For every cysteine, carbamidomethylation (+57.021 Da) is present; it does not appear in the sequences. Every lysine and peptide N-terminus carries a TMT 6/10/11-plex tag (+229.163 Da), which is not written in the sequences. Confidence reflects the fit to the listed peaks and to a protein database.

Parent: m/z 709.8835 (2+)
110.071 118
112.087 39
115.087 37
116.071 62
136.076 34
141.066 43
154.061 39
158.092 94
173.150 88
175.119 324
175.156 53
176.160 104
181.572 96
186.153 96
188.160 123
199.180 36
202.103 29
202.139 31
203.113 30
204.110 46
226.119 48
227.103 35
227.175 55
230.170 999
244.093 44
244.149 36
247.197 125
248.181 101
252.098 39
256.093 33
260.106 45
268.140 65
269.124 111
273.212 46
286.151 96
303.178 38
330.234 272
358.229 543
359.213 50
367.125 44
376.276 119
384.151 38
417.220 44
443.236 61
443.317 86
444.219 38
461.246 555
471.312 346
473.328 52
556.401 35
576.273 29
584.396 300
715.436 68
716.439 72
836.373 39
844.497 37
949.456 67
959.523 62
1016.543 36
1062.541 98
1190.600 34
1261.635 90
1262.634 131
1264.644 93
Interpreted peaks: 175.119 = y1; 303.178 = y2; 461.246 = y4; 576.273 = y5; 358.229 = b1; 471.312 = b2; 584.396 = b3; 715.436 = b4; 158.092 = y1-NH3; 286.151 = y2-NH3; 443.236 = y4-H2O; 444.219 = y4-NH3; 330.234 = a1; 443.317 = a2; 556.401 = a3; 199.180 = internal-LL-CO; 227.175 = internal-LL; 244.093 = internal-QD; 260.106 = internal-MQ; 112.087 = imm. R-NH3; 230.170 = tag ion
Peptide matches:
1. QLLMQDGTQR, 0.99
Elemental formula: C56[13C]4H104N17[15N]O19S; Calculated monoisotopic mass: 1417.7550 Da; Mass error: -1.8 ppm; Matched intensity: 60%; Backbone bonds with an ion: 8 of 9; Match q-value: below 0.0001; Protein: Mitochondrial glutamate carrier 2 (Slc25a18, Q9DB41); Protein positions: 96-105; Measured neutral mass: 1417.752 Da

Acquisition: Organism: Mus musculus. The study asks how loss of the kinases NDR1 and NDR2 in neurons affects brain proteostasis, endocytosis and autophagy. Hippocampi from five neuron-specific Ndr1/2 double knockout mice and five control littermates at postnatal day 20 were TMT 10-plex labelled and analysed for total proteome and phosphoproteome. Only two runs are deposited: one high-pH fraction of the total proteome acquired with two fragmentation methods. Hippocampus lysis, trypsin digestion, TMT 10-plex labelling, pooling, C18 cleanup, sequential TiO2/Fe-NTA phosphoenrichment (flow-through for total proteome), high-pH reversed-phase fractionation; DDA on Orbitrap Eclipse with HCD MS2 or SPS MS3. The sample: strain: C57BL/6J background; material: hippocampus; time: postnatal day 20; extract: total proteome (phospho-enrichment flow-through), high-pH reversed-phase fraction; tmt mix: 5 control and 5 Ndr1/2 double knockout hippocampi; fraction: high-pH fraction 4. Digestion enzyme: trypsin. Acquisition: HCD on Orbitrap Eclipse.